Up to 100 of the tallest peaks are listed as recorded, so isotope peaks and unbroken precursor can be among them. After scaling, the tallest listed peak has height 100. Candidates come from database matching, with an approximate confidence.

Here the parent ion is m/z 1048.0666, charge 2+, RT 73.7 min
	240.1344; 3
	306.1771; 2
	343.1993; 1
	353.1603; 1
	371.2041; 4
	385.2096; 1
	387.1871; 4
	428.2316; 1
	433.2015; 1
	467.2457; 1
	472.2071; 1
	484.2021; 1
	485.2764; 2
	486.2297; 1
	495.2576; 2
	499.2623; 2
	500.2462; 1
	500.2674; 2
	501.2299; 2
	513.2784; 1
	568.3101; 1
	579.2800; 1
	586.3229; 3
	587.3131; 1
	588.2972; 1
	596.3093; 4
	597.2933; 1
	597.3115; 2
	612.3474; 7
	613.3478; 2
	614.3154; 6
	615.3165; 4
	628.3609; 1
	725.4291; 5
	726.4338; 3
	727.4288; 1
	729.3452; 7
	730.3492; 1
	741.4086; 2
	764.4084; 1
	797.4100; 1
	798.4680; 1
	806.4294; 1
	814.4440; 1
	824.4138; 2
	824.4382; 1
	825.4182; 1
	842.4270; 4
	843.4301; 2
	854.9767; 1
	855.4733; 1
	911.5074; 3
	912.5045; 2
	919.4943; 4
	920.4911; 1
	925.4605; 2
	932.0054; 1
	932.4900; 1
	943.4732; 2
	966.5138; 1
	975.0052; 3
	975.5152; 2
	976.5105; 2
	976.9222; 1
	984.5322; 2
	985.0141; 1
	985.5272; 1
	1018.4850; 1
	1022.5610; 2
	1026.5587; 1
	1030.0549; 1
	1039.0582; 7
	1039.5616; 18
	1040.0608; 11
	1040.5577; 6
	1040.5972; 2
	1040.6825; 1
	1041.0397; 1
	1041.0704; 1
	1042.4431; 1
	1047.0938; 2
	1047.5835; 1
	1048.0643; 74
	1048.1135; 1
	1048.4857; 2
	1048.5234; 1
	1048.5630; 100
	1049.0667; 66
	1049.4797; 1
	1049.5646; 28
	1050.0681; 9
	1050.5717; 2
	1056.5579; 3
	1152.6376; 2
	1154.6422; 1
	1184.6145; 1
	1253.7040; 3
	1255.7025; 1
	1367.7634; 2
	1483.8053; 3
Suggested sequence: EKENIDITLQWLIQHSK (prob. 99%)
Elemental formula: C94H151N25O29 | Error: +3.7 ppm | Backbone bonds with an ion: 14 of 16
Labelled peaks: 371.2041 y3; 499.2623 y4; 612.3474 y5; 725.4291 y6; 911.5074 y7; 1039.5616 y8; 1253.7040 y10; 741.4086 y12²⁺; 854.9767 y14²⁺; 919.4943 y15²⁺; 387.1871 b3; 501.2299 b4; 614.3154 b5; 729.3452 b6; 842.4270 b7; 943.4732 b8; 1056.5579 b9; 1184.6145 b10; 975.0052 b16²⁺; 568.3101 y9-NH3²⁺; 240.1344 b2-H2O; 484.2021 b4-NH3; 596.3093 b5-H2O; 597.2933 b5-NH3; 824.4138 b7-H2O; 925.4605 b8-H2O; 586.3229 a5; 1039.0582 precursor-H2O²⁺; 1048.0643 precursor²⁺; 343.1993 TLQ internal; 428.2316 LQW internal; 472.2071 ENID internal; 597.3115 b5-H2O iso1; 613.3478 y5 iso1; 615.3165 b5 iso1; 726.4338 y6 iso1; 730.3492 b6 iso1; 825.4182 b7-H2O iso1; 843.4301 b7 iso1; 855.4733 y14²⁺ iso1; 912.5045 y7 iso1; 975.5152 b16²⁺ iso1; 1040.5577 y8 iso1

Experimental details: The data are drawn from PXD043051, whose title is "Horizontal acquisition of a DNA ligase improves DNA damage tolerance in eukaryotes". Organism: Adineta vaga. Recorded for this sample: material: whole animal soluble protein extract. The protein sample was treated with trypsin for digestion. The peptides were measured on timsTOF Pro.